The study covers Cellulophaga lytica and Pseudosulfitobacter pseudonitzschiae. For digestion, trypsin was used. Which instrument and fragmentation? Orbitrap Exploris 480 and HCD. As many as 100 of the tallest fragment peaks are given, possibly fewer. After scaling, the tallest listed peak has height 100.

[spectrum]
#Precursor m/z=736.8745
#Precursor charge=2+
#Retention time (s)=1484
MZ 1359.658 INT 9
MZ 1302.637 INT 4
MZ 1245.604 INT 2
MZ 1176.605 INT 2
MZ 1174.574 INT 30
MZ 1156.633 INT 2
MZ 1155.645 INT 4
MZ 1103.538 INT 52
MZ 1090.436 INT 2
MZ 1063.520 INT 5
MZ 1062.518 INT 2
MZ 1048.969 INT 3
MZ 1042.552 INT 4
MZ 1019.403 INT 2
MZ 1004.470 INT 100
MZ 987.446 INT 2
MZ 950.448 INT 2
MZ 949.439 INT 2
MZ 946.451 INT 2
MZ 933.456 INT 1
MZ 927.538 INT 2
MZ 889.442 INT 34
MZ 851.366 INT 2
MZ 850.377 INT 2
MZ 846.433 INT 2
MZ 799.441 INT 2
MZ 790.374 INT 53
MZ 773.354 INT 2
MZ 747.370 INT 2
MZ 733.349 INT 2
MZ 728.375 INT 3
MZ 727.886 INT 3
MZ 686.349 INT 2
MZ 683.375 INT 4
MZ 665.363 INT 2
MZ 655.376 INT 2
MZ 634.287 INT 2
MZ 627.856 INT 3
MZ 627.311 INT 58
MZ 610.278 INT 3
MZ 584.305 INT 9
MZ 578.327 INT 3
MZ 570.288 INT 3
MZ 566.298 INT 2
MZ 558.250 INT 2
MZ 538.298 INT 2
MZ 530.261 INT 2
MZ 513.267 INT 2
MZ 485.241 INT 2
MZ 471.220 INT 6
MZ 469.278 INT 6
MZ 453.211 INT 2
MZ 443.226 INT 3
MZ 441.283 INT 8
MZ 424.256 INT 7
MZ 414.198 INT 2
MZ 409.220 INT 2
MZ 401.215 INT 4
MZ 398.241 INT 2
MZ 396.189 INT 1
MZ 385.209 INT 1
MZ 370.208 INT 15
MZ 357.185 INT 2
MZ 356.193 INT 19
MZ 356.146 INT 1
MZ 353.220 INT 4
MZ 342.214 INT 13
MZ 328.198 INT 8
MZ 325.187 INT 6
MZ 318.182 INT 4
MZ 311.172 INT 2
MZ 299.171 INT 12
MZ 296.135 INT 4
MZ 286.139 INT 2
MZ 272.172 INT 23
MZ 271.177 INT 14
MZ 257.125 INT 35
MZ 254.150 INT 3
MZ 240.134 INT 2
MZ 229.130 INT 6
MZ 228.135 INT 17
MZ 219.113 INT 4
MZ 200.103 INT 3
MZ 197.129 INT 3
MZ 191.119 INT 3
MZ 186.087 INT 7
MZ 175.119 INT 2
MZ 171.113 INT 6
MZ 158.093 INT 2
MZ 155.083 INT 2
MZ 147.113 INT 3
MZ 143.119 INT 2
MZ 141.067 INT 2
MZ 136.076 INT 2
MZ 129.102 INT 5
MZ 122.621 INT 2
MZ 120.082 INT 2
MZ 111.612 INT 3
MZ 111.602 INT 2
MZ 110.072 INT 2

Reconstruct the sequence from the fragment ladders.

From precursor m/z 736.8745 and charge 2+, the neutral mass comes to 1471.734 Da.

y series | from C-terminus | start H2O + H+ (19.018):
y1 175.119: +156.101 = R
y2 272.172: +97.053 = P
y3 401.215: +129.043 = E
y4 530.261: +129.046 = E
y5 627.311: +97.050 = P
y6 790.374: +163.063 = Y
y7 889.442: +99.068 = V
y8 1004.470: +115.028 = D
y9 1103.538: +99.068 = V
y10 1174.574: +71.036 = A
y11 1245.604: +71.030 = A
y12 1302.637: +57.033 = G
y13 1359.658: +57.021 = G
From: last y ion; to: whole peptide (MH+); difference: 113.08 = L/I

b fragments, read from the N-terminus, starting with one proton (1.007):
b2 171.113: +170.106 = a gap, perhaps A + V, or G + L/I
b3 228.135: +57.022 = G
b4 299.171: +71.036 = A
b5 370.208: +71.037 = A
b6 469.278: +99.070 = V
b7 584.305: +115.027 = D
b8 683.375: +99.070 = V
b9 846.433: +163.058 = Y

Matched peptide: IGGAAVDVYPEEPR. Calculated mass: 1471.731 Da. Note that the steps do not separate L from I.

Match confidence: 99%
Matched peaks: 1004.47 = y(8), 627.31 = y(5), 790.37 = y(6), 1103.54 = y(9), 257.13 = GGAA internal, 889.44 = y(7), 1174.57 = y(10), 272.17 = y(2), 228.14 = b(3), 370.21 = b(5), 271.18 = a(4), 342.21 = a(5), 299.17 = b(4), 584.31 = b(7), 1359.66 = y(13), 441.28 = a(6), 186.09 = GGA internal, 469.28 = b(6), 171.11 = b(2), 401.22 = y(3), 1302.64 = y(12), 683.38 = b(8), 200.10 = GAA internal, 610.28 = y(5)-NH3, 136.08 = imm(Y), 175.12 = y(1), 566.30 = b(7)-H2O, 286.14 = AVD internal, 1245.60 = y(11), 143.12 = a(2), 530.26 = y(4), 158.09 = y(1)-NH3, 987.45 = y(8)-NH3, 846.43 = b(9), 655.38 = a(8), 665.36 = b(8)-H2O, 773.35 = y(6)-NH3, 356.15 = PEE internal, 385.21 = AVDV internal